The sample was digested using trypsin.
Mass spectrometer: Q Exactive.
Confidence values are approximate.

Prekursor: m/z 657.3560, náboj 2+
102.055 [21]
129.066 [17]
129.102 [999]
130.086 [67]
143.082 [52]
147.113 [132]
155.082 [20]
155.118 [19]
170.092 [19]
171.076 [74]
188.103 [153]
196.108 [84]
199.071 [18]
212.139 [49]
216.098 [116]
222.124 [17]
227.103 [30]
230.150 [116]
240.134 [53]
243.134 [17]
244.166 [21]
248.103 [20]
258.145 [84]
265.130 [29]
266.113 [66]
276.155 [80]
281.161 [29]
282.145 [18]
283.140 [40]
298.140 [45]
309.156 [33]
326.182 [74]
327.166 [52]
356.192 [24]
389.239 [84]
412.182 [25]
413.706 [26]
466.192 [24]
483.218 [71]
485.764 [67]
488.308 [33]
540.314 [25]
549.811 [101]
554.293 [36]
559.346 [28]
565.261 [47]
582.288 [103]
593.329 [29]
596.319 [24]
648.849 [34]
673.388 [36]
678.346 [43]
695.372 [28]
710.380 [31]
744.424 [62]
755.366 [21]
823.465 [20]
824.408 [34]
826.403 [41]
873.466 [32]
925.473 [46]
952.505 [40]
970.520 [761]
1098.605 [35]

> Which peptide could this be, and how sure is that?
NTKPEANAVLEK
Conf.: 99%

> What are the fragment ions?
102.055 -> imm. E, 129.102 -> y(1)-H2O, 130.086 -> y(1)-NH3, 147.113 -> y(1), 188.103 -> a(2), 199.071 -> b(2)-NH3, 212.139 -> TK-H2O internal, 216.098 -> b(2), 227.103 -> PE internal, 230.150 -> TK internal, 243.134 -> LE internal, 258.145 -> y(2)-H2O, 276.155 -> y(2), 298.140 -> PEA internal, 326.182 -> b(3)-H2O, 327.166 -> b(3)-NH3, 356.192 -> ANAV internal, 389.239 -> y(3), 412.182 -> PEAN internal, 413.706 -> b(8)(2+), 483.218 -> PEANA internal, 485.764 -> y(9)(2+), 488.308 -> y(4), 549.811 -> y(10)(2+), 559.346 -> y(5), 582.288 -> PEANAV internal, 648.849 -> prec-NH3(2+), 673.388 -> y(6), 744.424 -> y(7), 755.366 -> b(7), 826.403 -> b(8), 873.466 -> y(8), 925.473 -> b(9), 952.505 -> y(9)-H2O, 970.520 -> y(9), 1098.605 -> y(10)

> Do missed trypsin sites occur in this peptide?
Zero.

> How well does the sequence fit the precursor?
The mass error is -0.9 ppm, as the calculated m/z is 657.3566.

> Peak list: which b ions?
b2, b7, b8 and b9.

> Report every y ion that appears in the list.
y1, y2, y3, y4, y5, y6, y7, y8, y9 and y10.